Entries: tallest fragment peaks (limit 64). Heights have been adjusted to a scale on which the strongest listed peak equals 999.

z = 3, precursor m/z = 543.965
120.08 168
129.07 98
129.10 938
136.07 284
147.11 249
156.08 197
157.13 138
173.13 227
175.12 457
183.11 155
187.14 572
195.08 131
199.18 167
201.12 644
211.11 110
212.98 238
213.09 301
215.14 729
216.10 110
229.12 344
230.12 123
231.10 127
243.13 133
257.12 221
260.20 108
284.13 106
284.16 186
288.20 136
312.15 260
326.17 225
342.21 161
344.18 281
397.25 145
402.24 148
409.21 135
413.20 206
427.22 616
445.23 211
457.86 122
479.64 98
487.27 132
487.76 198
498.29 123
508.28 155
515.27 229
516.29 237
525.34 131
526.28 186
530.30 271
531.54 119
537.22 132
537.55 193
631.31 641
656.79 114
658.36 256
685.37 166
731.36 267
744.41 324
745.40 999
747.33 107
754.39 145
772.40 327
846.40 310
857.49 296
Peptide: NRPFLGSISQQNIR, probability 0.99
Elemental formula: C70H116N24O21 | Calculated monoisotopic mass: 1628.8747 Da | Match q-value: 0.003 | From protein: PIH1 domain-containing protein 1 (PIH1D1, Q0VCI6) | Protein's organism: Bos taurus | Measured neutral mass: 1628.873 Da
Ions assigned:
ion	m/z
y1	175.12
b7	772.40
y4	530.30
y5	658.36
b4	515.27
imm F	120.08
b6	685.37
y3	402.24
b7-H2O	754.39
y2	288.20

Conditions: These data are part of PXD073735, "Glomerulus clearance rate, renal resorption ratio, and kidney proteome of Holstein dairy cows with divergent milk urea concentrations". Source organism: Bos taurus. Cleaved with trypsin. Spectrometer: Q Exactive HF.